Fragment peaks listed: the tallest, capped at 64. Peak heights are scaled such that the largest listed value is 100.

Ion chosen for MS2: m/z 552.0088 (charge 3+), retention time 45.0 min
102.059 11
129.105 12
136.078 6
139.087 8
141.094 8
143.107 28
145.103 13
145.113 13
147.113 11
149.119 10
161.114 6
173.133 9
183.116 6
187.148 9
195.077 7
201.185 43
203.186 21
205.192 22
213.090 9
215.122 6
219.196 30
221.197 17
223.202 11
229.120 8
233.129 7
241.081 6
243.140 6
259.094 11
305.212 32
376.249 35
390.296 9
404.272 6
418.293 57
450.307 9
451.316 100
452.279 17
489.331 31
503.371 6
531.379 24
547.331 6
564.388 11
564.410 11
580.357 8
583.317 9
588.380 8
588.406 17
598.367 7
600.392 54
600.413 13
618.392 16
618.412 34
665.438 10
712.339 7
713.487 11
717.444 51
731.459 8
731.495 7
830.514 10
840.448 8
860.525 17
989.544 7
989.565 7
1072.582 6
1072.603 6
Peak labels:
ion	m/z
cleaved tag	305.212
a1	390.296
b1	418.293
y1	451.316
b2	531.379
y2	564.410
b3-H2O	600.392
b3	618.412
y3	665.438
b4-H2O	713.487
b4	731.495
b5	860.525
b6	989.565
b7-H2O	1072.603
Peptide call: (+304.21)-LLSLEETIK(+304.21) (prob. 99%)
Modified residues: an iTRAQ 8-plex tag on the N-terminus and an iTRAQ 8-plex tag on K9; Calculated monoisotopic mass: 1653.0174 Da; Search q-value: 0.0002; Protein: Rho guanine nucleotide exchange factor 1 (ARHGEF1, A0ABI7ZHQ3); Protein's organism: Felis catus; Order not shown by the fragments: none

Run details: Sampled organism(s): Felis catus. Sample details: time: 7 days post-infection. Protein digestion was performed with trypsin. Measurements were performed with TripleTOF 5600 as the instrument.